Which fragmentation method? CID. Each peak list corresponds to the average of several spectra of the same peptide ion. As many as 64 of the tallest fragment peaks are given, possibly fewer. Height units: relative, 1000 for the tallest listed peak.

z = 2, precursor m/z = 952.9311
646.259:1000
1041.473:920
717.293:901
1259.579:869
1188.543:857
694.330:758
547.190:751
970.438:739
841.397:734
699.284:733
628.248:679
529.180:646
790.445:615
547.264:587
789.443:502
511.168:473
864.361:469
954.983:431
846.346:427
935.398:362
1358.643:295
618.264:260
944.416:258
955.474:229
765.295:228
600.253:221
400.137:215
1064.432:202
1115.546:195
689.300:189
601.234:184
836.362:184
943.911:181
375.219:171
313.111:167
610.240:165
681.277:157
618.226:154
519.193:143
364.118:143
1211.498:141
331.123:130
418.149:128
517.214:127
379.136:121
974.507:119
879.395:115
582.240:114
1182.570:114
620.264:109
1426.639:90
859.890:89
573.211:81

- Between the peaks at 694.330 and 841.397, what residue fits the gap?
  Peak-to-peak difference 147.067; matches phenylalanine (F), residue mass 147.068.

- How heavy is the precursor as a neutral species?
  M = (m/z − 1.00728) × 2 = 1903.848 Da.

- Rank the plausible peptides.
  1. EGGSSEVAFAEFFGDLDK, 0.99

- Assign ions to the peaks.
  375.219 -> y3, 547.264 -> y5, 694.330 -> y6, 841.397 -> y7, 970.438 -> y8, 1041.473 -> y9, 1188.543 -> y10, 1259.579 -> y11, 1358.643 -> y12, 859.890 -> y16++, 331.123 -> b4, 418.149 -> b5, 547.190 -> b6, 646.259 -> b7, 717.293 -> b8, 864.361 -> b9, 935.398 -> b10, 1064.432 -> b11, 1211.498 -> b12, 879.395 -> y17-H2O++, 313.111 -> b4-H2O, 400.137 -> b5-H2O, 529.180 -> b6-H2O, 628.248 -> b7-H2O, 699.284 -> b8-H2O, 846.346 -> b9-H2O, 519.193 -> a6, 618.264 -> a7, 689.300 -> a8, 836.362 -> a9, 943.911 -> p-H2O++, 944.416 -> p-NH3++